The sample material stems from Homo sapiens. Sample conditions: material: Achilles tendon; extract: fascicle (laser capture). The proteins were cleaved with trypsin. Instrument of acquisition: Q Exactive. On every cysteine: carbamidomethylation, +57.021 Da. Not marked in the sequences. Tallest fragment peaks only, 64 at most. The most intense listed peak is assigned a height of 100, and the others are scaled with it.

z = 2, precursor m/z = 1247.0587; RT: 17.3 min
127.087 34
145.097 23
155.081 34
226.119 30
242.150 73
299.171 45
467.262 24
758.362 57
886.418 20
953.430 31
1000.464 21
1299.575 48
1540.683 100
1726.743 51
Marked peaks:
int. GP-28 127.087
int. GP 155.081
int. AGP 226.119
int. P[Oxidation]K 242.150
int. GP[Oxidation]K 299.171
int. PAGP[Oxidation]K 467.262
y7 758.362
y9 886.418
b11 953.430
y10 1000.464
y13 1299.575
y16 1540.683
y18 1726.743
Likeliest peptide: GDAGPAGP[Oxidation]KGEPGSP[Oxidation]GENGAP[Oxidation]GQMGPR
How sure: 15%
Next best: GDAGP[Oxidation]AGPKGEPGSP[Oxidation]GENGAP[Oxidation]GQMGPR, probability 15%
The doubt is over which residue is modified.